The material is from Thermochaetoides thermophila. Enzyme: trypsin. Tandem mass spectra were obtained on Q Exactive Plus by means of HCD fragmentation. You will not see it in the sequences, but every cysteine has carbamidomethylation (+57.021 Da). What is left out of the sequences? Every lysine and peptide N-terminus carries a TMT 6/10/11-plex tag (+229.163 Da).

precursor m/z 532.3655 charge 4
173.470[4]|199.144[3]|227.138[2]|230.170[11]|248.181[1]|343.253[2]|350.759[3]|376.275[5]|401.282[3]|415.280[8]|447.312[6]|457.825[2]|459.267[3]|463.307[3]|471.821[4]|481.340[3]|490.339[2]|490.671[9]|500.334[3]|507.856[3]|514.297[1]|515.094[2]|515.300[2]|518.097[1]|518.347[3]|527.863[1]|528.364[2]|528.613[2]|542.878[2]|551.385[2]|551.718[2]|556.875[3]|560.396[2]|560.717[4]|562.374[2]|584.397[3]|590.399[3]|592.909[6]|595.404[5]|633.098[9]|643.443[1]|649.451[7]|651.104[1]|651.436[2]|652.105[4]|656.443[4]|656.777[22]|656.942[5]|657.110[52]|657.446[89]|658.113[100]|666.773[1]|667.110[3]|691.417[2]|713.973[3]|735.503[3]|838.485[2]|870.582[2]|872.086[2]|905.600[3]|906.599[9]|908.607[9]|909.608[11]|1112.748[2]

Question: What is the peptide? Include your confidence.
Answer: LKELGIKPLAK - 99%

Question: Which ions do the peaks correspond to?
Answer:
230.170 → intact tag
343.253 → b1
350.759 → b2^2
376.275 → y1
415.280 → b3^2
447.312 → y2
463.307 → b4-NH3^2
471.821 → b4^2
490.671 → b7^3
500.334 → b5^2
507.856 → y5^2
527.863 → parent-H2O^4
556.875 → b6^2
560.396 → y3
560.717 → b9^3
584.397 → b10^3
592.909 → y7^2
595.404 → y10^3
649.451 → y8^2
657.446 → y4
713.973 → y9^2
735.503 → b7^2
1112.748 → b6